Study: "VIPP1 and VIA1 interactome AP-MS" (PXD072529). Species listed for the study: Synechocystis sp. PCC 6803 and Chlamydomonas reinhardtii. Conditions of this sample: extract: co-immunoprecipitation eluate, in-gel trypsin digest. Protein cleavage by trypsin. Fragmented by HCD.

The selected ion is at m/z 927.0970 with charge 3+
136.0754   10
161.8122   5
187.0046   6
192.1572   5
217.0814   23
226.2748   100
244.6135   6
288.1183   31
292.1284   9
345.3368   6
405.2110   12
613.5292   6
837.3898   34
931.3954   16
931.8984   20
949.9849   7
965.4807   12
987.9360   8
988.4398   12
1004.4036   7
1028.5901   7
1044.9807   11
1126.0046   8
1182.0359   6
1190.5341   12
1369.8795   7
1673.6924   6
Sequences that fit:
- TDALGAYLLTSDADEYDKPFMTGER (prob. 90%)
Modified residues: none | Theoretical neutral mass: 2778.2694 Da | Matched intensity: 51% | Precursor neutral mass: 2778.269 Da | Residues whose order the peaks leave open: T1-D2, L4-A6, Y7-L8, T10-S11, D12-D17, P19-R25
Ion assignments: 136.0754: imm(Y); 217.0814: b2; 288.1183: b3; 292.1284: GAY internal; 405.2110: LGAY internal; 837.3898: y7; 931.3954: y16²⁺; 931.8984: y16²⁺ iso1; 965.4807: y8; 987.9360: y17²⁺; 988.4398: y17²⁺ iso1; 1126.0046: y19²⁺; 1673.6924: y14